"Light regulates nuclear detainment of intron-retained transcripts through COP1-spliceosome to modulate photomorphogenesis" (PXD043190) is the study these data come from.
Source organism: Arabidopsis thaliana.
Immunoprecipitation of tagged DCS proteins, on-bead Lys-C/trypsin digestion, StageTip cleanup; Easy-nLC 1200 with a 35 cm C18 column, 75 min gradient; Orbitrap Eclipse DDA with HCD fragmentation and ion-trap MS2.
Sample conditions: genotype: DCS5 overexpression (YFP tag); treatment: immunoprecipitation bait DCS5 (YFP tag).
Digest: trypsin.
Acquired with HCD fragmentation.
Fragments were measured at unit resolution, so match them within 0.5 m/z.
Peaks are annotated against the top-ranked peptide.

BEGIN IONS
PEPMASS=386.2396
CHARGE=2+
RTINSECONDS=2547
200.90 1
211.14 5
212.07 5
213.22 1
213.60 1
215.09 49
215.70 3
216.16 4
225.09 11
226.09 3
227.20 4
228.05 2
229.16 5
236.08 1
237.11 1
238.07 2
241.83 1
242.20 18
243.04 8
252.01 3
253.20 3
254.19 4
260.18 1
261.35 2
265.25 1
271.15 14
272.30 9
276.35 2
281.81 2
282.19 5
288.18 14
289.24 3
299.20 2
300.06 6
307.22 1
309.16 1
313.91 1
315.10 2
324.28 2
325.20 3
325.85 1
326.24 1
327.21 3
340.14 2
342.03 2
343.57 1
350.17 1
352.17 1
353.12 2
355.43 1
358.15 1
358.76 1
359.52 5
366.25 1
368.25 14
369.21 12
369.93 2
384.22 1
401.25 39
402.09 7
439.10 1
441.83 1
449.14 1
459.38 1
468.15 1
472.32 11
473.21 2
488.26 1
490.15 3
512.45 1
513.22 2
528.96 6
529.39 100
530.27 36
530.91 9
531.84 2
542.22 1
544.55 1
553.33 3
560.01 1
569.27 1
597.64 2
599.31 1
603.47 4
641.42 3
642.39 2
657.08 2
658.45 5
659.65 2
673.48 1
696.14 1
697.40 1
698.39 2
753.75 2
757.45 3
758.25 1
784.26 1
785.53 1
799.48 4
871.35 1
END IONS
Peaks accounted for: 215.09 a2, 225.09 b2-18, 271.15 y2-17, 282.19 b3-18, 288.18 y2, 300.06 b3, 353.12 b4-18, 401.25 y3, 402.09 y3 M+1, 472.32 y4, 473.21 y4 M+1, 529.39 y5, 530.27 y5 M+1
Peptide call: EIGALLR
Estimated confidence: 65%
Next best: EIGALIR [30%]